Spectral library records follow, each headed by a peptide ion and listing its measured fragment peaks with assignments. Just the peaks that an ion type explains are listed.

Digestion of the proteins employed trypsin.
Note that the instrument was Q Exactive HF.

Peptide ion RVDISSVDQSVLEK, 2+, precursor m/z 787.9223
* 129.102 ... 0.940 = y1-H2O
* 130.086 ... 0.474 = y1-NH3
* 147.113 ... 0.595 = y1
* 201.124 ... 0.199 = int. IS
* 215.139 ... 0.191 = int. LE-CO
* 243.132 ... 0.152 = int. LE
* 258.144 ... 0.514 = y2-H2O
* 276.155 ... 0.436 = y2
* 371.203 ... 0.512 = b3
* 389.237 ... 0.442 = y3
* 488.306 ... 0.153 = y4
* 658.348 ... 0.219 = b6
* 757.424 ... 0.307 = b7
* 872.444 ... 1.000 = b8
* 1059.540 ... 0.162 = a10
* 1069.527 ... 0.291 = b10-H2O
* 1070.499 ... 0.224 = b10-NH3
* 1087.531 ... 0.399 = b10
* 1158.608 ... 0.270 = a11
* 1186.588 ... 0.262 = b11
Conf.: confident

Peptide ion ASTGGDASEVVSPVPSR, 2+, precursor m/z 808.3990
* 141.066 ... 0.182 = b2-H2O
* 159.076 ... 0.296 = b2
* 175.119 ... 0.307 = y1
* 342.176 ... 0.390 = y3-NH3
* 359.205 ... 0.629 = y3
* 555.324 ... 0.483 = y5
* 642.361 ... 1.000 = y6
* 741.427 ... 0.818 = y7
* 840.487 ... 0.638 = y8
* 969.539 ... 0.313 = y9
* 1056.577 ... 0.384 = y10
Conf.: confident